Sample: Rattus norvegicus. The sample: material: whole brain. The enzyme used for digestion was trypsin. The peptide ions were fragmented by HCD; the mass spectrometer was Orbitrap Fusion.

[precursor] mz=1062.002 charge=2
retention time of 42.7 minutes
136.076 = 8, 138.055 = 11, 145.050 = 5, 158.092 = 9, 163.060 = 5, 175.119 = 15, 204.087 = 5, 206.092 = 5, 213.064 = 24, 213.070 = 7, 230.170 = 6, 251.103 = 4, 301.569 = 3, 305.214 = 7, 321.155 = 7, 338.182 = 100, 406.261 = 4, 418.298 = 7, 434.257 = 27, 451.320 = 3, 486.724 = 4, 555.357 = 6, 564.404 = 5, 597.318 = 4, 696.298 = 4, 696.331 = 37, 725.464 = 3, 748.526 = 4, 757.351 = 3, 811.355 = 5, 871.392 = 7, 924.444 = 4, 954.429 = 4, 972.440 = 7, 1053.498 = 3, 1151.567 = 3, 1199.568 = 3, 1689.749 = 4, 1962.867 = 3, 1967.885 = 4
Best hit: (tmtpro)-EYC(cam)NTVQLDSGVDYR
P(correct): 99%
PTMs: a TMTpro tag on the N-terminus and carbamidomethylation on C3
Molecular formula: C84[13C]7H140N22[15N]2O32S
Cleavages seen: 10 of 14
Residues whose order the peaks leave open: V6-Q7, S10-D13
Annotation: {"136.076": "imm. Y", "158.092": "y1-NH3", "175.119": "y1", "305.214": "intact tag", "321.155": "y2-NH3", "338.182": "y2", "406.261": "a1", "434.257": "b1", "597.318": "b2", "696.331": "y6", "757.351": "b3", "811.355": "y7", "871.392": "b4", "924.444": "y8", "954.429": "b5-H2O", "972.440": "b5", "1053.498": "prec-NH3²⁺", "1151.567": "y10", "1199.568": "b7", "1689.749": "y14"}